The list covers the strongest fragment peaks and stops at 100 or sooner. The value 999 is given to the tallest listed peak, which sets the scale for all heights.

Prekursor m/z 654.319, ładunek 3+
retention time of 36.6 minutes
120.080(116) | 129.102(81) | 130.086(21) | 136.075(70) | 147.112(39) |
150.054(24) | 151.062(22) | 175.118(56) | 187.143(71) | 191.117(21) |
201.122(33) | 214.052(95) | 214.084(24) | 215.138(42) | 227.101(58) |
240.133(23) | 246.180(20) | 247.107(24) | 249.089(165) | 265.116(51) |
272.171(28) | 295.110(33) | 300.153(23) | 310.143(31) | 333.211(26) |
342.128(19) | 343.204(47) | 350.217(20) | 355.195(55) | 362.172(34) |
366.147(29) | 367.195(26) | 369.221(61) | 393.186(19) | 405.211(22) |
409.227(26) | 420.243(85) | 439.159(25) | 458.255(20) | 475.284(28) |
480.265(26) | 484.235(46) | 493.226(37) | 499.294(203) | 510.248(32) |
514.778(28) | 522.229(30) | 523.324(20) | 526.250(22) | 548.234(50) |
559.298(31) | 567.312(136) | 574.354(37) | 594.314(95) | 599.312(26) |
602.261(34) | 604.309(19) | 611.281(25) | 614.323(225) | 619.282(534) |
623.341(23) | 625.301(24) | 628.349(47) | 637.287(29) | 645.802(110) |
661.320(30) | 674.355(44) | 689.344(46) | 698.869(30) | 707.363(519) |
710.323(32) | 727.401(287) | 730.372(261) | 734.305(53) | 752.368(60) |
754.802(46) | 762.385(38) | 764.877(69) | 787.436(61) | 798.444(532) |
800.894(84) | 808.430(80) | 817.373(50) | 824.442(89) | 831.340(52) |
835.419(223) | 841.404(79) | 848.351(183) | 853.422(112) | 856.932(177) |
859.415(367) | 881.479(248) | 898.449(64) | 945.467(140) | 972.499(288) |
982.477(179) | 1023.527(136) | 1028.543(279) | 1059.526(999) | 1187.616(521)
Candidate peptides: {"VIHC[Carbamidomethyl]LETFLNDPEMSR": "99%"}
Formula: C84H133N23O27S2
Calculated monoisotopic mass: 1959.9183 Da
Explained intensity: 21%
Bonds covered: 11 of 15
Precursor neutral mass: 1959.935 Da
Interpreted peaks:
| m/z | ion |
|---|---|
| 120.080 | F immonium |
| 175.118 | y1 |
| 310.143 | y5++ |
| 342.128 | int. DPE |
| 350.217 | b3 |
| 393.186 | y3 |
| 510.248 | b4 |
| 522.229 | y4 |
| 602.261 | y5-NH3 |
| 614.323 | b10++ |
| 619.282 | y5 |
| 623.341 | b5 |
| 734.305 | y6 |
| 752.368 | b6 |
| 831.340 | y7-NH3 |
| 835.419 | b7-H2O |
| 841.404 | b14-H2O++ |
| 848.351 | y7 |
| 853.422 | b7 |
| 982.477 | b8-H2O |

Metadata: Source species: Polytomella sp. SAG 198.80. Experimental condition: strain: SAG 198.80; material: cells; medium: HAP medium with acetate (1 gC/L); time: exponential growth phase. Cleaved with trypsin. Tandem mass spectra were obtained on Q Exactive HF.